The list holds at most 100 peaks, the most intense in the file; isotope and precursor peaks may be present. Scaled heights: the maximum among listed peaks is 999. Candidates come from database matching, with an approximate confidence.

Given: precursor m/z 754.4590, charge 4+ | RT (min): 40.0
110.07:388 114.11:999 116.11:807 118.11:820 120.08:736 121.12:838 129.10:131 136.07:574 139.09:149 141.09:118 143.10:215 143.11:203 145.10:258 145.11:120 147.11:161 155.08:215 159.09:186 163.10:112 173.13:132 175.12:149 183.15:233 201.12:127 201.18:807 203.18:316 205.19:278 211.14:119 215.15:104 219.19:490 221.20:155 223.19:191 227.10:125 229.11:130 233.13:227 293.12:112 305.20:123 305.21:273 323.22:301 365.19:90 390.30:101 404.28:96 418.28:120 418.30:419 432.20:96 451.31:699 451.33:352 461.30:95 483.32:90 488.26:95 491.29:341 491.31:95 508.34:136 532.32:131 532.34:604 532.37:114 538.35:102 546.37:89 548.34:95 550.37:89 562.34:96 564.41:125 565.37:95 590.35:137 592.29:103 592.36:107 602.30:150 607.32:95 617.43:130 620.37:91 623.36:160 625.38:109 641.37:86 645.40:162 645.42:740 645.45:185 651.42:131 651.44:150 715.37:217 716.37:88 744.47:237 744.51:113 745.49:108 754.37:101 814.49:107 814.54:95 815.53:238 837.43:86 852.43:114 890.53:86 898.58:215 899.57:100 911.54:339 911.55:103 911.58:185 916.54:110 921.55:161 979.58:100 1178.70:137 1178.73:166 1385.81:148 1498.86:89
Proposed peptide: [+304.2054]-LNLVATPLFMK[+304.2054]PGIPYSIK[+304.2054]
How sure: near certain
Close rivals: none found
Calculated mass: 3013.8170 Da; Precursor mass error: -3.4 ppm; Share of listed intensity explained: 39%; Bonds covered: 10 of 18; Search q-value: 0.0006; Order taken from the database: V4-A5, T6-K11, P12-I14
Peaks accounted for: 114.11 = tag reporter, 116.11 = tag reporter, 118.11 = tag reporter, 121.12 = tag reporter, 136.07 = immonium Y, 305.21 = cleaved tag, 390.30 = a1, 418.30 = b1, 451.31 = y1, 532.32 = y7-H2O++, 532.34 = b2, 564.41 = y2, 617.43 = a3, 645.42 = b3, 651.44 = y3, 814.49 = y4, 815.53 = b5, 898.58 = b6-H2O, 899.57 = b6-NH3, 911.55 = y5, 921.55 = int(PLFMK[+304.2054]), 1178.70 = y8

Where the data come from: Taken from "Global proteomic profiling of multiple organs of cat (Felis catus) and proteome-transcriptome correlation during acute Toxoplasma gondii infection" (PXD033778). The sample was obtained from Felis catus. Recorded for this sample: time: 7 days post-infection. Enzymatic digestion was performed using trypsin. Measured on TripleTOF 5600.